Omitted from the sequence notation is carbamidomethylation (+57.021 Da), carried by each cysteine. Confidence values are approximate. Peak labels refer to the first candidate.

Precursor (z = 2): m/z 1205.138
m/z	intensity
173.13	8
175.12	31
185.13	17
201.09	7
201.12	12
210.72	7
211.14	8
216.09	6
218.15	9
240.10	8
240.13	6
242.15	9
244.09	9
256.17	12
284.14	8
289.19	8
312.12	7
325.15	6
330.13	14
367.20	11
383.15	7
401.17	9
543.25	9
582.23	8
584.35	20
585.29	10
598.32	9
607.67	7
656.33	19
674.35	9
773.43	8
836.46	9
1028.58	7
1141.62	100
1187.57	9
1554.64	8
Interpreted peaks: 218.15 is y2 +AK | 289.19 is y3 +A | 674.35 is y6 +QEQ | 773.43 is y7 +V | 1028.58 is y10 +LAA | 185.13 is b2 +LA | 256.17 is b3 +A | 585.29 is b6 +AEE | 656.33 is b7 +A | 201.12 is y2-NH3 | 242.15 is LAG internal | 244.09 is GGE internal | 312.12 is AEE-H2O internal | 330.13 is AEE internal | 401.17 is AAEE internal
Putative peptide: LAAAEEALAGLQGGELAAVQEQAAK
Reliability: 90%
Lower-ranked matches: -
Mods: none | Molecular formula: C103H173N29O37 | Calculated mass: 2408.2547 Da | Matched intensity: 35% | Bonds covered: 9 of 24 | Protein: Uncharacterized protein (CHLRE_18g749797v5, A0A2K3CNK3) | Species: Chlamydomonas reinhardtii | Precursor neutral mass: 2408.261 Da | Order not shown by the fragments: L1-A2, A4-E6, L8-E15, L16-A18, Q20-Q22, A24-K25

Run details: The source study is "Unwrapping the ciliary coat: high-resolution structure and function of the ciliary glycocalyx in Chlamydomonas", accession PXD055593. The sample was obtained from Chlamydomonas reinhardtii. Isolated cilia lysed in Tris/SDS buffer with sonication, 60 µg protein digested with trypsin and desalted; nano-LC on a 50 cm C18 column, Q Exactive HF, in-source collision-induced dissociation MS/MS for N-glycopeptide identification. Experimental condition: strain: M32; genotype: wild type; material: isolated cilia. Enzymatic digestion was performed using trypsin. Instrument used: Q Exactive HF. Fragmentation used: HCD.